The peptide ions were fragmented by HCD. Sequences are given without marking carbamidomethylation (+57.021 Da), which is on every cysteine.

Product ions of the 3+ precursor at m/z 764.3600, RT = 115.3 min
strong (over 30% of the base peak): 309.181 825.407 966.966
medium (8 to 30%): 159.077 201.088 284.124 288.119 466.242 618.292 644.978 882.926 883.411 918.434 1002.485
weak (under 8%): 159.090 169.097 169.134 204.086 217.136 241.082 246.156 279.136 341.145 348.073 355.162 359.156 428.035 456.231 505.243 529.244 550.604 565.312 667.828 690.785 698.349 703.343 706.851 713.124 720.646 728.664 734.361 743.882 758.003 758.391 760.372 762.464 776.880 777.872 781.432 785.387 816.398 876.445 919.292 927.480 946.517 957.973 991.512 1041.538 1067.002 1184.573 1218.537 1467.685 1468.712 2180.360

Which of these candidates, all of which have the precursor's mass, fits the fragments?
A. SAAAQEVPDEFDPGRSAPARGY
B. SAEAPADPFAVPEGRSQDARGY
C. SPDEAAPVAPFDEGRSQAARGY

Option: B; peptide: SAEAPADPFAVPEGRSQDARGY. Matched b and y ion counts: 3 for A, 16 for B and 1 for C.

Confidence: 90%
Peak annotations: 159.08 b2, 169.10 int(AP), 201.09 int(AE), 284.12 int(PAD), 288.12 b3, 341.15 b4-H2O, 355.16 y6++, 359.16 b4, 466.24 y4, 505.24 y9++, 618.29 y11++, 667.83 y12++, 703.34 y13++, 776.88 y14++, 816.40 y15-H2O++, 825.41 y15++, 882.93 y16++, 918.43 y17++, 966.97 y18++, 1002.49 y19++, 1067.00 y20++, 1218.54 y11-NH3